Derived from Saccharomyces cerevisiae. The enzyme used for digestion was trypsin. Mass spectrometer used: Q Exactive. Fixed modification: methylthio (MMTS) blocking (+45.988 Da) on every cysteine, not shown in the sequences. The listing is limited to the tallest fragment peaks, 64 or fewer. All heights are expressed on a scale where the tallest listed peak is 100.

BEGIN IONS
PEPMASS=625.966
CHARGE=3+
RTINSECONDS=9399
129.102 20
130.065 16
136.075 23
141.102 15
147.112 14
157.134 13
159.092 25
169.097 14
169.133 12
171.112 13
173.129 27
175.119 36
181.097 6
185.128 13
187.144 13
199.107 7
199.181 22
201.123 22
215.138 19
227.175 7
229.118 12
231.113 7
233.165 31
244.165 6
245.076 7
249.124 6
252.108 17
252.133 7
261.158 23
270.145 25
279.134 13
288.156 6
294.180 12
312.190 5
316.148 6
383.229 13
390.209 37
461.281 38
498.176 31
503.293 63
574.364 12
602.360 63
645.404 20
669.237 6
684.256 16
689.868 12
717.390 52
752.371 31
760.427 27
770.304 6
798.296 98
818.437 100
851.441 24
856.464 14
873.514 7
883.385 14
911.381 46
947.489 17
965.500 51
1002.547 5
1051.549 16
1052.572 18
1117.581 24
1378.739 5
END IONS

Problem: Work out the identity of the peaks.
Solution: 818.44 (y7), 798.30 (b6), 602.36 (y5), 503.29 (y4), 717.39 (y6), 965.50 (y8), 911.38 (b7), 390.21 (y3), 175.12 (y1), 498.18 (b4), 233.17 (internal-LF-CO), 173.13 (internal-LS-CO), 159.09 (immonium W), 261.16 (internal-LF), 201.12 (internal-LS), 252.11 (b2), 947.49 (y8-H2O), 684.26 (b5), 883.39 (a7), 231.11 (internal-FT-H2O), 249.12 (internal-FT), 770.30 (a6), 316.15 (internal-TDV)

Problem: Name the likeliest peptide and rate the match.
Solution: HNMDWNLFTDVLSQR
ID confidence: 99%

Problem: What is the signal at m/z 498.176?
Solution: At m/z 498.176 the ion is b4, which denotes the first 4 residues (HNMD), charge 1+.